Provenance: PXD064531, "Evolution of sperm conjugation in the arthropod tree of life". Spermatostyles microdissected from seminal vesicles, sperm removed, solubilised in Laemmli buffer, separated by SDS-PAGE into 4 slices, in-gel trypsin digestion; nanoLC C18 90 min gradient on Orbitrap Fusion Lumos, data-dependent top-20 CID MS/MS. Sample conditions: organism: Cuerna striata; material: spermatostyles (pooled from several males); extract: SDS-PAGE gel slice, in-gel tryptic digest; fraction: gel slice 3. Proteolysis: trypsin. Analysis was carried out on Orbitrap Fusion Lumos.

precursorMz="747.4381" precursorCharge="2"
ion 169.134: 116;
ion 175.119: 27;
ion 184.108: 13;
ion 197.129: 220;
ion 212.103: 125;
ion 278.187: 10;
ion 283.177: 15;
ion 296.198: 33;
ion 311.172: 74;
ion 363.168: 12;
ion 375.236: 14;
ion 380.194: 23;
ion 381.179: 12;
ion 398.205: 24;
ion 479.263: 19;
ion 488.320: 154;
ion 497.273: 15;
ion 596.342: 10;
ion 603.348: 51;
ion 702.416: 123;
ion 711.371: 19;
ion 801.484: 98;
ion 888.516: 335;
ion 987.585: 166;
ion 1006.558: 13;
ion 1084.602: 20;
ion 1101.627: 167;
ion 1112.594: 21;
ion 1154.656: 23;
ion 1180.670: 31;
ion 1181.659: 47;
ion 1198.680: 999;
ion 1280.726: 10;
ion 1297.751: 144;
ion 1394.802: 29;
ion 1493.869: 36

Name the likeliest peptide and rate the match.
VPVPNVSVVDLTVR
P(correct): 99%

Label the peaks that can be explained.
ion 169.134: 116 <a2>;
ion 175.119: 27 <y1>;
ion 184.108: 13 <internal PN-CO>;
ion 197.129: 220 <b2>;
ion 212.103: 125 <internal PN>;
ion 278.187: 10 <b3-H2O>;
ion 283.177: 15 <n/a>;
ion 296.198: 33 <b3>;
ion 311.172: 74 <internal VPN>;
ion 363.168: 12 <n/a>;
ion 375.236: 14 <y3>;
ion 380.194: 23 <n/a>;
ion 381.179: 12 <n/a>;
ion 398.205: 24 <internal PNVS>;
ion 479.263: 19 <n/a>;
ion 488.320: 154 <y4>;
ion 497.273: 15 <internal PNVSV>;
ion 596.342: 10 <internal PNVSVV>;
ion 603.348: 51 <y5>;
ion 702.416: 123 <y6>;
ion 711.371: 19 <n/a>;
ion 801.484: 98 <y7>;
ion 888.516: 335 <y8>;
ion 987.585: 166 <y9>;
ion 1006.558: 13 <b10>;
ion 1084.602: 20 <y10-NH3>;
ion 1101.627: 167 <y10>;
ion 1112.594: 21 <n/a>;
ion 1154.656: 23 <n/a>;
ion 1180.670: 31 <y11-H2O>;
ion 1181.659: 47 <y11-NH3>;
ion 1198.680: 999 <y11>;
ion 1280.726: 10 <y12-NH3>;
ion 1297.751: 144 <y12>;
ion 1394.802: 29 <y13>;
ion 1493.869: 36 <prec>

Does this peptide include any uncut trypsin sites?
Zero missed sites.